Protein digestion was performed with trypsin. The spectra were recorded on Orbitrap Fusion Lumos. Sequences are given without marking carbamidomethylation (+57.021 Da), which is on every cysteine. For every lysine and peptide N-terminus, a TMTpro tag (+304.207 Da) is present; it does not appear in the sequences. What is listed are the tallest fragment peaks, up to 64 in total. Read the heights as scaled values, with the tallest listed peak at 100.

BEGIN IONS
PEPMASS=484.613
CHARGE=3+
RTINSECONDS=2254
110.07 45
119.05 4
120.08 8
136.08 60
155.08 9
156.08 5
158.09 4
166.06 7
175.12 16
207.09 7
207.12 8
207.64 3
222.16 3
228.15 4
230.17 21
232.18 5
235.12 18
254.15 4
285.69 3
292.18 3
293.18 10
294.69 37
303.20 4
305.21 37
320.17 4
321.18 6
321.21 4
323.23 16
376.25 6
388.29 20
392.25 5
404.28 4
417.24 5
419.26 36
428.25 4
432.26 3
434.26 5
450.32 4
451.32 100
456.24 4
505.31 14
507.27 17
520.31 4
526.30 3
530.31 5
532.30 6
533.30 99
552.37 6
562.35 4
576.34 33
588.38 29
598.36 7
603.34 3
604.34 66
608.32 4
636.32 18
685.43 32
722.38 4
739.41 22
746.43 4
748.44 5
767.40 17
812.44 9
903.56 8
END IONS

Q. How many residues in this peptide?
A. The peptide is 7 residues long.

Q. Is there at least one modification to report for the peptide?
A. Modifications to report: none.

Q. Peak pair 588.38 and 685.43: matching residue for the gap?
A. Peak-to-peak difference 97.05; matches proline (P), residue mass 97.05.

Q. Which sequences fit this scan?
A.
1. NNAYPHK (very high, 98%)

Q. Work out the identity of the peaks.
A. [(451.32, "y_1"), (533.30, "b_2"), (604.34, "b_3"), (136.08, "imm(Y)"), (110.07, "imm(H)"), (305.21, "whole tag"), (294.69, "y_2²⁺"), (419.26, "b_1"), (576.34, "a_3"), (685.43, "y_3"), (588.38, "y_2"), (739.41, "a_4"), (235.12, "int(PH)"), (767.40, "b_4"), (505.31, "a_2"), (207.12, "int(PH-CO)")]

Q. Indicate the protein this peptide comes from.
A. NHL repeat-containing protein 2 (Nhlrc2, Q8BZW8), residues 400 to 406.

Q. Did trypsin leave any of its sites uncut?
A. No site was missed.

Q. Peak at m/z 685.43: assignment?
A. m/z 685.43 is due to y_3, that is, the last 3 residues (PHK), charge 1+.

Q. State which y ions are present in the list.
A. y1, y2 and y3.